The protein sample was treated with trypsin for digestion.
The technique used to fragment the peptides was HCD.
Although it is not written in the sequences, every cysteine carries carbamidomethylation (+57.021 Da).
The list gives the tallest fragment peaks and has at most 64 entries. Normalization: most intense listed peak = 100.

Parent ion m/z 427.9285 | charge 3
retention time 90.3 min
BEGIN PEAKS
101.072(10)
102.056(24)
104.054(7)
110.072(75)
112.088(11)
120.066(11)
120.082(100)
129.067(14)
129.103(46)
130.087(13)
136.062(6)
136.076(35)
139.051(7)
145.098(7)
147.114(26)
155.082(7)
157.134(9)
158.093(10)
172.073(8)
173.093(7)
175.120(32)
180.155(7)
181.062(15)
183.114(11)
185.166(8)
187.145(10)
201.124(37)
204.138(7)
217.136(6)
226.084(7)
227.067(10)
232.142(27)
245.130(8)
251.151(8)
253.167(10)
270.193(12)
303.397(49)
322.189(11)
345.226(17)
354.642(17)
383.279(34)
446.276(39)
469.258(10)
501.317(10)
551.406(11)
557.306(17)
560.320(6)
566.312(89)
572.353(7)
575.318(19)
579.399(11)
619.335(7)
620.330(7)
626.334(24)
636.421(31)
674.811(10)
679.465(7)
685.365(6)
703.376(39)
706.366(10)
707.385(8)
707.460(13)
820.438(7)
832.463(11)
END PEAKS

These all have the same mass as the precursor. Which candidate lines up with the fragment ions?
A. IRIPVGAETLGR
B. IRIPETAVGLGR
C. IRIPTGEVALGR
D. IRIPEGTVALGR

Choose A, IRIPVGAETLGR.

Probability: 99%
What each peak is:
immonium E	102.056
immonium R-NH3	112.088
y1-NH3	158.093
y1	175.120
y2	232.142
b2-NH3	253.167
b2	270.193
y3	345.226
b3	383.279
y4	446.276
a5	551.406
y5-H2O	557.306
y5	575.318
b5	579.399
b6	636.421
a7	679.465
y7-H2O	685.365
y7	703.376
b7	707.460